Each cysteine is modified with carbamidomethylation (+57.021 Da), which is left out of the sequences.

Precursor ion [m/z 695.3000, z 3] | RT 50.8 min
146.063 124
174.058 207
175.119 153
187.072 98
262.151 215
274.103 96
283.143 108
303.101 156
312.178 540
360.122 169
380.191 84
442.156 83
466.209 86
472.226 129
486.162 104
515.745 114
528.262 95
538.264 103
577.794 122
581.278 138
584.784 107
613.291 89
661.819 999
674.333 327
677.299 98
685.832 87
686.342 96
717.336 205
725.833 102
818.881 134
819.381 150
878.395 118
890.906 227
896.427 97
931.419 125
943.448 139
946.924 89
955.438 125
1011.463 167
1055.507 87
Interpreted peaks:
661.819: y12²⁺
312.178: y2
890.906: y17²⁺
717.336: y13-NH3²⁺
175.119: y1
819.381: y15²⁺ M+1
943.448: y8
581.278: y5
818.881: y15²⁺
472.226: y8²⁺
955.438: y18²⁺
584.784: y10²⁺
187.072: int(EG)
274.103: int(EGS)
613.291: y11²⁺
946.924: y18-NH3²⁺
466.209: y4-H2O
380.191: int(QPGP)
Sequence: [Carbamyl]-MEGSGEQPGPQPQHPGDHR (confidence 90%)
Modified residues: carbamylation on the N-terminus; Calculated mass: 2082.8926 Da; Share of listed intensity explained: 55%; Protein: tRNA (adenine(58)-N(1))-methyltransferase non-catalytic subunit TRM6 (TRMT6, Q9UJA5); Location: 1-19; Taxon: Homo sapiens; Neutral mass: 2082.878 Da; Order not fixed by the main ion series: G3-S4, G5-Q7, P10-Q11, P12-H14, P15-D17

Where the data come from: The sample was taken from Homo sapiens. Conditions of this sample: material: glioblastoma cell line cells. The spectra were recorded with HCD fragmentation.